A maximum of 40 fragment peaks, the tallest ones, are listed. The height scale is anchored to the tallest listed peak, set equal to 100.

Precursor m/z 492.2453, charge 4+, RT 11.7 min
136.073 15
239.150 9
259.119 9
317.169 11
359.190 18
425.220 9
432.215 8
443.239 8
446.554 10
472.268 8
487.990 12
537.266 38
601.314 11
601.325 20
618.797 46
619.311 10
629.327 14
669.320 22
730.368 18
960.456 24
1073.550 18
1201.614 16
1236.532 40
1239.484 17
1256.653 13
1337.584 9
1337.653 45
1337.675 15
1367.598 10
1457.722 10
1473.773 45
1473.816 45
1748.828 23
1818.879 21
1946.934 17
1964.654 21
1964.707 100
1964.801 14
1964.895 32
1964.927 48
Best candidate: GRQTWTYLQDERAGRE
Match probability: 99%
PTMs: none
Chemical formula: C83H128N28O28
Bonds covered: 8 of 15
Protein: Lanosterol synthase (LSS, P48449)
Taxon: Homo sapiens
Precursor neutral mass: 1964.952 Da
Order taken from the database: G1-T4, Q9-D10, E11-R12, A13-R15
Matched peaks: 618.797 = y_10++; 1337.653 = y_11; 537.266 = y_9++; 960.456 = y_8; 669.320 = y_11++; 1818.879 = b_15; 601.325 = a_5; 730.368 = b_6; 1073.550 = y_9; 359.190 = y_6++; 136.073 = immonium Y; 629.327 = b_5; 487.990 = precursor-NH3++++; 446.554 = y_11+++; 425.220 = b_4-H2O; 443.239 = b_4; 432.215 = y_4

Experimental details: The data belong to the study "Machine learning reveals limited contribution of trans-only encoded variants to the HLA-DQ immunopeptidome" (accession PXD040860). Derived from Homo sapiens. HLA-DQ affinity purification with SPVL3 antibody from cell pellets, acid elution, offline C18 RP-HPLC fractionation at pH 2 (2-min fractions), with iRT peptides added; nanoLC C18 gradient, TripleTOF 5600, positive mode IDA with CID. Protease treatment was omitted before the peptides were measured. Analysis was carried out on TripleTOF 5600.